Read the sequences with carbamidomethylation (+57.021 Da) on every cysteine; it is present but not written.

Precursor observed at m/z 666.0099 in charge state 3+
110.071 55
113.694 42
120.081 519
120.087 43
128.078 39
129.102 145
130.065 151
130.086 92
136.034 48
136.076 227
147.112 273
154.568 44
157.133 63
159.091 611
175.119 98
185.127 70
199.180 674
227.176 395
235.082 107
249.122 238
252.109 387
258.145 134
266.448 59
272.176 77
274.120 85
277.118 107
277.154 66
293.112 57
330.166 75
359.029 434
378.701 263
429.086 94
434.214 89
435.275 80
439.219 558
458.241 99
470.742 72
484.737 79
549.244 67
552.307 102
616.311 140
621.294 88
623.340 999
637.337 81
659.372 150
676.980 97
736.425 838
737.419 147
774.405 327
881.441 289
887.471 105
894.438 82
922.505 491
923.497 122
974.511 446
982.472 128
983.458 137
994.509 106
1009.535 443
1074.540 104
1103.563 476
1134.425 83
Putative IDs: {"NHKWFATTSWIAIYEK as its M+1 isotope": "90%"}
Modifications: none; Share of listed intensity explained: 52%; Protein's organism: Homo sapiens; Order taken from the database: N1-H2, K3-T8, Y14-E15
Matched peaks: 147.112 y1+ | 439.219 y3+ | 552.307 y4+ | 623.340 y5+ | 736.425 y6+ | 922.505 y7+ | 1009.535 y8+ | 252.109 b2+ | 129.102 y1-H2O+ | 130.086 y1-NH3+ | 258.145 y2-H2O+ | 235.082 b2-NH3+ | 434.214 b7-H2O++ | 484.737 b8-H2O++ | 621.294 b10-H2O++ | 157.133 int. IA-CO | 185.127 int. IA | 274.120 int. SW | 277.154 int. IY | 293.112 int. YE | 458.241 int. SWIA | 110.071 H immonium | 120.081 F immonium | 136.076 Y immonium | 159.091 W immonium

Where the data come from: Sample source (organism): Homo sapiens. The protease used was trypsin. Note that fragmentation was by HCD.